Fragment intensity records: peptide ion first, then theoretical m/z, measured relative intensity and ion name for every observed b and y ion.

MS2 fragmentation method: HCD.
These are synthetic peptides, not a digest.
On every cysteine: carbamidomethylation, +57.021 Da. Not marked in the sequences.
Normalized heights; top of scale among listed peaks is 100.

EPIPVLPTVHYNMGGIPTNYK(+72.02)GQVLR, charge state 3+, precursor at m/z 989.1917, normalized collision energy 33
175.119 = 8.8 = y1
227.103 = 10.4 = b2
288.203 = 4.7 = y2
340.187 = 3.6 = b3
387.271 = 2.8 = y3
437.239 = 1.3 = b4
515.330 = 1.6 = y4
525.291 = 1.3 = y8^2+
536.308 = 1.0 = b5
572.352 = 15.8 = y5
624.341 = 15.3 = y10^2+
772.468 = 11.5 = y6
935.531 = 9.6 = y7
1010.507 = 6.4 = y17^2+
1049.574 = 11.6 = y8
1060.041 = 1.3 = y18^2+
1150.621 = 16.3 = y9
1159.092 = 16.4 = y20^2+
1215.634 = 6.2 = y21^2+
1247.674 = 100.0 = y10
1265.168 = 1.3 = y22^2+
1313.694 = 18.5 = y23^2+
1360.758 = 3.3 = y11
1417.780 = 4.7 = y12
1418.763 = 3.9 = y25^2+
1474.801 = 13.2 = y13
1605.809 = 7.1 = b15
1605.842 = 7.1 = y14
1719.885 = 10.6 = y15
1882.948 = 5.7 = y16

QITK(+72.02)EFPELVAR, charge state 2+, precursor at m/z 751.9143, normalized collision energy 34
175.119 = 100.0 = y1
242.150 = 6.2 = b2
246.156 = 3.4 = y2
343.198 = 3.0 = b3
345.224 = 2.9 = y3
410.216 = 2.3 = b6^2+
458.309 = 4.0 = y4
587.351 = 2.0 = y5
684.404 = 25.4 = y6
831.472 = 24.6 = y7
960.515 = 25.7 = y8
1160.631 = 10.9 = y9
1261.679 = 29.4 = y10

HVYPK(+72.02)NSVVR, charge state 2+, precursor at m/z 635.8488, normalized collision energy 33
175.119 = 6.0 = y1
237.135 = 40.6 = b2
274.187 = 0.9 = y2
373.256 = 0.5 = y3
400.198 = 9.8 = b3
436.253 = 7.0 = y7^2+
460.288 = 1.1 = y4
499.259 = 0.8 = b8^2+
517.785 = 3.4 = y8^2+
574.331 = 2.2 = y5
774.447 = 2.7 = y6
871.500 = 55.4 = y7
1034.563 = 100.0 = y8
1133.631 = 21.6 = y9

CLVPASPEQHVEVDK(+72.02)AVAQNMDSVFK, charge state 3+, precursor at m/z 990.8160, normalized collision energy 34
147.113 = 44.0 = y1
197.128 = 23.5 = y3^2+
294.181 = 54.4 = y2
480.282 = 52.4 = y4
595.309 = 18.6 = y5
723.856 = 15.4 = b13^2+
726.349 = 17.7 = y6
840.392 = 50.7 = y7
968.451 = 29.0 = y8
1039.488 = 100.0 = y9
1119.525 = 11.2 = b10
1138.556 = 39.6 = y10
1209.593 = 33.7 = y11
1246.083 = 13.4 = b22^2+
1299.629 = 66.2 = y23^2+
1409.709 = 15.3 = y12
1446.705 = 28.6 = b13
1524.736 = 25.0 = y13
1623.805 = 14.3 = y14
1752.847 = 22.2 = y15

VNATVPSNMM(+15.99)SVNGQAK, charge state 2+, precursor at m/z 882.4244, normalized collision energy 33
147.113 = 4.3 = y1
214.119 = 39.3 = b2
218.150 = 4.3 = y2
285.156 = 26.9 = b3
386.203 = 22.3 = b4
403.230 = 6.5 = y4
485.272 = 4.5 = b5
517.273 = 16.2 = y5
616.341 = 10.7 = y6
640.292 = 28.1 = y12^2+
703.373 = 17.2 = y7
850.409 = 6.1 = y8
981.449 = 7.3 = y9
1182.524 = 6.5 = y11
1279.577 = 100.0 = y12
1378.645 = 5.2 = y13